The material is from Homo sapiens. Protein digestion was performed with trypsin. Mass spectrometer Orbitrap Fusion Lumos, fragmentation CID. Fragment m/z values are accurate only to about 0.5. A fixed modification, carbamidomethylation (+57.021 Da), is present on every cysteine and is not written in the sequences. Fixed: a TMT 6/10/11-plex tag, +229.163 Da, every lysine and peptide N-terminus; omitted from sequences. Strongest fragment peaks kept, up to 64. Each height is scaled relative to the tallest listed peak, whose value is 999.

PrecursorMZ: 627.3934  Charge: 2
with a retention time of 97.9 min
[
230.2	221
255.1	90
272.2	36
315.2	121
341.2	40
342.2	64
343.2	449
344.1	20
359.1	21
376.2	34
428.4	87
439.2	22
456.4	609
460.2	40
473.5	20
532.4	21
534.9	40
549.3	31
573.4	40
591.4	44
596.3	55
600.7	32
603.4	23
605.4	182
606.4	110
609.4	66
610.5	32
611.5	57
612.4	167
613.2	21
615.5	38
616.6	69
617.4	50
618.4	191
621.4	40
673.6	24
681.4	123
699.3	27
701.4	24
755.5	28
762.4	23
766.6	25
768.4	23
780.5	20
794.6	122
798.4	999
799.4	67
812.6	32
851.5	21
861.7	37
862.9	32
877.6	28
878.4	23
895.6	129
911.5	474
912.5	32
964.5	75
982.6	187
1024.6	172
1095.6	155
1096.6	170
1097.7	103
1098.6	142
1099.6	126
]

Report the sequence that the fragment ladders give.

In neutral form, the 2+ precursor at m/z 627.3934 has a mass of 1252.772 Da.

Reading from the C-terminal end, the y series starts at water plus a proton (19.018):
y2 272.2: +253.2 = a gap that may be P + R (this step gives no order)
y3 359.1: +86.9 = S
y4 460.2: +101.1 = T
y5 573.4: +113.2 = L/I
y6 701.4: +128.0 = Q
y7 798.4: +97.0 = P
y8 911.5: +113.1 = L/I
MH+ - last y ion: 342.3 = L/I with the terminal +229.16

b-ion series, N-terminus onward, starting at 1.007 (a proton):
b1 343.2: +342.2 = L/I with the terminal +229.16
b2 456.4: +113.2 = L/I
b4 681.4: +225.0 = a gap that may be P + Q (this step gives no order)
b5 794.6: +113.2 = L/I
b6 895.6: +101.0 = T
b7 982.6: +87.0 = S
From the last b ion up to MH+ less water: 253.2 = a gap that may be P + R (this step gives no order)

Combined: LLPQLTS(253.2 Da). These steps give only the mass of each gap. Any L could be I.

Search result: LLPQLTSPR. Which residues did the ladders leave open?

253.2 Da is PR, whose residues add up to 253.154.
The whole peptide comes to 1252.771 Da, against 1252.772 measured.

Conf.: high
Identified fragments:
mz,ion
272.2,y2
359.1,y3
460.2,y4
573.4,y5
701.4,y6
798.4,y7
911.5,y8
343.2,b1
456.4,b2
681.4,b4
794.6,b5
895.6,b6
982.6,b7
255.1,y2-NH3
341.2,y3-H2O
780.5,y7-H2O
877.6,b6-H2O
964.5,b7-H2O
315.2,a1
428.4,a2
618.4,precursor-H2O^2+
799.4,y7 isotope
912.5,y8 isotope